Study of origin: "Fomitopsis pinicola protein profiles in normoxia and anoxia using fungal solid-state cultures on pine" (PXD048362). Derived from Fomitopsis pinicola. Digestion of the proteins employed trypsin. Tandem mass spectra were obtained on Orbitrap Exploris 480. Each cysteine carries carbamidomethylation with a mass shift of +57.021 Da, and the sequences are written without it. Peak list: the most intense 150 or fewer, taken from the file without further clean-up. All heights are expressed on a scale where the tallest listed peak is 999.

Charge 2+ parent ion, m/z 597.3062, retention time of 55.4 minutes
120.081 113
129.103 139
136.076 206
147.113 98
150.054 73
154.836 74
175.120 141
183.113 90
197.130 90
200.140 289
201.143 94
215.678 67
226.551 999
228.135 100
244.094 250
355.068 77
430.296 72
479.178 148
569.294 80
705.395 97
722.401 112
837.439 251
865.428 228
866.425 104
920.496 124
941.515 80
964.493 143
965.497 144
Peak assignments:
147.113 → y1
837.439 → y7
244.094 → b3
129.103 → y1-H2O
479.178 → internal-DYEA
136.076 → Imm-Y
Best match: GGEIDYEAIVK 99%
Chemical formula: C53H84N12O19 | Theoretical neutral mass: 1192.5976 Da | Matched intensity: 24% | Cleavages seen: 3 of 10 | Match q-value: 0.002 | Precursor neutral mass: 1192.598 Da | Stretches of unproven order: G1-E3, D5-V10